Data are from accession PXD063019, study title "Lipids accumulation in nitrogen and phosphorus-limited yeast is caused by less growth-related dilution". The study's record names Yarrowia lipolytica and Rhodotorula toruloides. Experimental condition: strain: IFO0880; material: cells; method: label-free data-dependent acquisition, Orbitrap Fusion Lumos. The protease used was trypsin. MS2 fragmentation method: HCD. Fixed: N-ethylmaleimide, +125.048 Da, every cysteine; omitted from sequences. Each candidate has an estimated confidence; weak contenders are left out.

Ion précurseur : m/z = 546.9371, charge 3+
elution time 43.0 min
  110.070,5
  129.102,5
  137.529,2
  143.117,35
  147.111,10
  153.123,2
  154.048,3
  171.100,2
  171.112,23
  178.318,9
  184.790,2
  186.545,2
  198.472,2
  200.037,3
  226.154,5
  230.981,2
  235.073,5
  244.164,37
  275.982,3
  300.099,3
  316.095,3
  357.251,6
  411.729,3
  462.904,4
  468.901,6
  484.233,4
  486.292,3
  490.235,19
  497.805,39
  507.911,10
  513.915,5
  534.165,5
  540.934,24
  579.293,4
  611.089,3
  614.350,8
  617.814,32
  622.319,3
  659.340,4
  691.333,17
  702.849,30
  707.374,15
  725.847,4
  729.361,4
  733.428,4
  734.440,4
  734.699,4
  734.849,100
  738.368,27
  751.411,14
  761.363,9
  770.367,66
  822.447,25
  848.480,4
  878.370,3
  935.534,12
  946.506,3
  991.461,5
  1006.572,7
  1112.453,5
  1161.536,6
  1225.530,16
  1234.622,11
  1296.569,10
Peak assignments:
* 110.070 = imm. H
* 129.102 = y1-18
* 143.117 = a2
* 147.111 = y1
* 171.112 = b2
* 226.154 = y2-18
* 235.073 = SM(+15.99) internal
* 244.164 = y2
* 300.099 = CA internal
* 357.251 = y3
* 411.729 = y7^2+
* 486.292 = y4
* 490.235 = y12^3+
* 513.915 = y13^3+
* 534.165 = ASM(+15.99)C internal
* 540.934 = precursor-18^3+
* 614.350 = y5
* 617.814 = y10^2+
* 691.333 = y11^2+
* 702.849 = y12-64^2+
* 725.847 = y12-18^2+
* 734.849 = y12^2+
* 738.368 = y13-64^2+
* 751.411 = y6
* 761.363 = y13-18^2+
* 770.367 = y13^2+
* 822.447 = y7
* 935.534 = y8
* 1006.572 = y9
* 1234.622 = y10
Shortlist:
1. VASM(+15.99)CAIAHQELPK (confidence 0.99)
Theoretical neutral mass: 1637.7905 Da
Error: -0.7 ppm
Observed mass: 1637.789 Da